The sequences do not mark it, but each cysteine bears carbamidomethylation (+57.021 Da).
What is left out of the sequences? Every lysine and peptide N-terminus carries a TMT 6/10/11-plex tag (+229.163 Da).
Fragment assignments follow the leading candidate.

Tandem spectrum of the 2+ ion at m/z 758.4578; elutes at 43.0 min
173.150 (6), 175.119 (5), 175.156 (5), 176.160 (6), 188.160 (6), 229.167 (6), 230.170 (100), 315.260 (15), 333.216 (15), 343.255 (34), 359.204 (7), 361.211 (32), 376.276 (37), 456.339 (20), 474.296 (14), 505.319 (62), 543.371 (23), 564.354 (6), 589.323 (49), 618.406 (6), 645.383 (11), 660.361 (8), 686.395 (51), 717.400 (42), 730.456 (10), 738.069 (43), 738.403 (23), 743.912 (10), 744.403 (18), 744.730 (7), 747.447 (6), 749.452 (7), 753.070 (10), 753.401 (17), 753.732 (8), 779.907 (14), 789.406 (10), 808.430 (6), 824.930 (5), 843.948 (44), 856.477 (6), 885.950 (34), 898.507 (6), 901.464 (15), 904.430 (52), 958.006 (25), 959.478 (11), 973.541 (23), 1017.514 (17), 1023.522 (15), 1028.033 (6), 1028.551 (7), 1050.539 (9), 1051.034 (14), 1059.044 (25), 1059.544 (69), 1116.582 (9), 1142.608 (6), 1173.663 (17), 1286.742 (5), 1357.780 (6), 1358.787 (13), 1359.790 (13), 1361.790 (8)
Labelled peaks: 376.276 -> y1 +K | 505.319 -> y2 +E | 618.406 -> y3 +I | 747.447 -> y4 +E | 973.541 -> y6 +PE | 1173.663 -> y8 +LS | 343.255 -> b1 +I | 456.339 -> b2 +L | 543.371 -> b3 +S | 898.507 -> b6 +PEE | 315.260 -> a1 | 749.452 -> precursor-H2O^2 | 230.170 -> whole tag
Top hit: ILSPEEIEK
Estimated confidence: 0.99
Formula: C63[13C]8H120N12[15N]2O21 | Precursor error: +3.2 ppm | Protein match: Proteasome subunit alpha type-7 (Psma7, P48004) | Taxon: Rattus norvegicus

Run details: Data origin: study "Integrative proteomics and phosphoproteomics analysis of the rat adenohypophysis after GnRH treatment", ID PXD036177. The sample was obtained from Rattus norvegicus. Experimental condition: material: adenohypophysis; multiplexed conditions: negative control and GnRH (gonadorelin) treated. Digest: trypsin. The peptide ions were fragmented by HCD; the mass spectrometer was Q Exactive HF.